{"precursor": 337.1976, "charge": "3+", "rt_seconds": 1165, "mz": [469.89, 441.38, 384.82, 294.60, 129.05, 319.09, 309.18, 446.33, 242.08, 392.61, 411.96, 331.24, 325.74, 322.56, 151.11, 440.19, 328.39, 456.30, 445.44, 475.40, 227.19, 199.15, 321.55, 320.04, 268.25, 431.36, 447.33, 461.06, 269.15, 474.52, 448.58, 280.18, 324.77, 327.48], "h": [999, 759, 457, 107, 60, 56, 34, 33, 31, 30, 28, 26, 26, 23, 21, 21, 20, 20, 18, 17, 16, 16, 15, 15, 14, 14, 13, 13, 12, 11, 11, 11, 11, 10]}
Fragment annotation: 384.82 is y7 2+, 441.38 is y8 2+, 469.89 is y9 2+, 242.08 is b3, 294.60 is y8 3+ or b6-H2O 2+
Top hit: AGIVH(cam)ASIGK
Match confidence: 35%

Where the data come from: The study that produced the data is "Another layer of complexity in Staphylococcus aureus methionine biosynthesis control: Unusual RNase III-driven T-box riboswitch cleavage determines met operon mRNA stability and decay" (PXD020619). Sample species: Staphylococcus aureus subsp. aureus str. Newman. Experimental condition: strain: Newman; material: cells; medium: chemically defined medium without methionine; treatment: methionine addition after methionine deprivation; dose: 10 mM methionine; time: 60 min after methionine addition; method: Orbitrap Elite, label-free. The protease here was trypsin. Note that fragmentation was by CID. The fragment scans are low resolution (about ±0.5 m/z).